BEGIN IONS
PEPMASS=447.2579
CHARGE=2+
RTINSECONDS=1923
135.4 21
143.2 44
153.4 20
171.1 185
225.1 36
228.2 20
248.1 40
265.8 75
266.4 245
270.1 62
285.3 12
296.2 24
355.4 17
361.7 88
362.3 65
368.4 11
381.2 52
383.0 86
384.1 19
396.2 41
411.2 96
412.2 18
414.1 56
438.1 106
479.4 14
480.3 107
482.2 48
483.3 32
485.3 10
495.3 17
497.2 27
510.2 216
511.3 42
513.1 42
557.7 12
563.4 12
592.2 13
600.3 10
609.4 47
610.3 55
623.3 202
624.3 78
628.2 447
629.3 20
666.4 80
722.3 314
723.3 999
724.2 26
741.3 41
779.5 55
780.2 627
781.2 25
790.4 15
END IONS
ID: LGGGEVDLK(+6) 99%
Calculated mass: 892.4961 Da; Error: +5.7 ppm; Explained intensity: 66%; Bonds covered: 8 of 8; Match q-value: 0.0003; Protein: AHNAK nucleoprotein (Ahnak, E9Q616); Location: 4715-4723; Measured neutral mass: 892.501 Da
Peak annotations:
ion	m/z
a2	143.2
b2	171.1
b3	228.2
y2-H2O	248.1
y2	266.4
y7++	362.3
y3	381.2
b5-H2O	396.2
b5	414.1
precursor-H2O++	438.1
y4	480.3
b6	513.1
y5	609.4
b7-H2O	610.3
b7	628.2
b7 13C	629.3
y6	666.4
y7	723.3
y7 13C	724.2
b8	741.3
y8	780.2
y8 13C	781.2

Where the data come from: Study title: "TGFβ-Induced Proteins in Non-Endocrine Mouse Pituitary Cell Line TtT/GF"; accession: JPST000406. The biological material was derived from Mus musculus. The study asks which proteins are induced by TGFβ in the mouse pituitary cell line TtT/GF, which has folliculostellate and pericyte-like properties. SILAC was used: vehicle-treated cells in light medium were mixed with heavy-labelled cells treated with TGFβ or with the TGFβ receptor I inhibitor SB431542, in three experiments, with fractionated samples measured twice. Peptides were generated by digestion with trypsin. The data come from LTQ Orbitrap. The fragment scans are low resolution (about ±0.5 m/z).